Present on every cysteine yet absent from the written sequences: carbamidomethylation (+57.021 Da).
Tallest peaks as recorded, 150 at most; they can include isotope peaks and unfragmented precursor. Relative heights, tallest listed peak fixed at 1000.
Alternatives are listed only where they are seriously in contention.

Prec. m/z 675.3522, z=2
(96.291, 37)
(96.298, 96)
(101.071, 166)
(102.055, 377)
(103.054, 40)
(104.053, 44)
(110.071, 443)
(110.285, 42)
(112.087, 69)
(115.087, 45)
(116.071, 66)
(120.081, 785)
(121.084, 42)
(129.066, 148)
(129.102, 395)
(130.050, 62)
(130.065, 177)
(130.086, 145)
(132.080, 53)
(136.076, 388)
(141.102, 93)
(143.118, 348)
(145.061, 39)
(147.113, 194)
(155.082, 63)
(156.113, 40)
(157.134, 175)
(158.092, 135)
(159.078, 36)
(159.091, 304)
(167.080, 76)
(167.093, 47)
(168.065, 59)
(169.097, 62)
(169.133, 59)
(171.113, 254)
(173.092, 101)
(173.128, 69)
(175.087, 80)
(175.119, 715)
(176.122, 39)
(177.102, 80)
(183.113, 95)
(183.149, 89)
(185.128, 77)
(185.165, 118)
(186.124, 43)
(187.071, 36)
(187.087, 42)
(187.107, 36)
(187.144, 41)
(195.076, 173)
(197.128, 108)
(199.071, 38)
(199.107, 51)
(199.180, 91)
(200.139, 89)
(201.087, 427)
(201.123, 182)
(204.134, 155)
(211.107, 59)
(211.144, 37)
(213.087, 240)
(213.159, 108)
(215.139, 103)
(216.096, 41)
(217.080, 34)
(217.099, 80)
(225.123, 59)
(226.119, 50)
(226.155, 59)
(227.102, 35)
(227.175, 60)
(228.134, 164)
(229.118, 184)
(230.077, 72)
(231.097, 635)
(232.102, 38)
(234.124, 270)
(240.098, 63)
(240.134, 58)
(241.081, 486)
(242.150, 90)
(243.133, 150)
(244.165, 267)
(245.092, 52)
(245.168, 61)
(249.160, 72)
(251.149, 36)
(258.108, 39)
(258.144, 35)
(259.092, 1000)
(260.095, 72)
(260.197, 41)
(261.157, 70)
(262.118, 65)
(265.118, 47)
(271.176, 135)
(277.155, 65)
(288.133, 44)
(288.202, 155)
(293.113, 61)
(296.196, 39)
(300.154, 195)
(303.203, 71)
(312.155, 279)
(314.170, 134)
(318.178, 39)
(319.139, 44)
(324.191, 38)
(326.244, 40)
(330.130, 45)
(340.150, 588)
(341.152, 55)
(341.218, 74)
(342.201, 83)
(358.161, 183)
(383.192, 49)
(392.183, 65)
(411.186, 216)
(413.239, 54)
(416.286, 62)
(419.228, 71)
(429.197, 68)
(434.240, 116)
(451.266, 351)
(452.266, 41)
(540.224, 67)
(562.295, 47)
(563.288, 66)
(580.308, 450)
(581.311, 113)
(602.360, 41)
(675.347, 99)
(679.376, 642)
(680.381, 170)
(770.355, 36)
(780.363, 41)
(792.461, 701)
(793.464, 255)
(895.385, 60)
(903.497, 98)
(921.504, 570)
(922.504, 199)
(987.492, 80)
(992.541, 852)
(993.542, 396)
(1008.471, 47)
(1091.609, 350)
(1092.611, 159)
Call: EEVAELVEYLR
Estimated probability: 0.99
Calculated mass: 1348.6874 Da; Precursor error: +1.8 ppm; Bonds covered: 9 of 10; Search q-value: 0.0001; Taxon: Escherichia coli; Residues whose order the peaks leave open: none
Peaks accounted for:
| m/z | ion |
|---|---|
| 259.092 | b2+ |
| 992.541 | y8+ |
| 175.119 | y1+ |
| 792.461 | y6+ |
| 679.376 | y5+ |
| 231.097 | a2+ |
| 340.150 | b3-H2O+ |
| 921.504 | y7+ |
| 241.081 | b2-H2O+ |
| 580.308 | y4+ |
| 201.087 | internal AE |
| 993.542 | y8+ isotope |
| 136.076 | immonium Y |
| 102.055 | a1+ |
| 451.266 | y3+ |
| 1091.609 | y9+ |
| 143.118 | internal VA-CO |
| 793.464 | y6+ isotope |
| 171.113 | internal VA |
| 411.186 | b4-H2O+ |
| 922.504 | y7+ isotope |
| 300.154 | internal EVA |
| 229.118 | internal EV |
| 358.161 | b3+ |
| 201.123 | internal EV-CO |
| 680.381 | y5+ isotope |
| 1092.611 | y9+ isotope |
| 288.202 | y2+ |
| 243.133 | internal EL |
| 271.176 | y2-NH3+ |
| 158.092 | y1-NH3+ |
| 314.170 | internal AEL |
| 185.165 | internal LV-CO |
| 434.240 | y3-NH3+ |
| 581.311 | y4+ isotope |
| 213.159 | internal LV |
| 215.139 | internal EL-CO |
| 173.092 | internal AE-CO |
| 675.347 | precursor++ |
| 903.497 | y7-H2O+ |
| 342.201 | internal ELV |
| 249.160 | internal YL-CO |
| 260.095 | b2+ isotope |
| 112.087 | immonium R-NH3 |
| 429.197 | b4+ |
| 540.224 | b5-H2O+ |
| 563.288 | y4-NH3+ |
| 277.155 | internal YL |
| 392.183 | internal VEY |
| 293.113 | internal EY |
| 225.123 | internal EL-H2O |
| 211.107 | internal EV-H2O |
| 341.152 | b3-H2O+ isotope |
| 413.239 | internal VAEL |
| 265.118 | internal EY-CO |
| 562.295 | y4-H2O+ |
| 452.266 | y3+ isotope |
| 176.122 | y1+ isotope |
| 324.191 | internal ELV-H2O |
| 232.102 | a2+ isotope |

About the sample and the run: Biological source: Escherichia coli. Proteolysis was carried out with trypsin. Instrument: Q Exactive; fragmentation: HCD.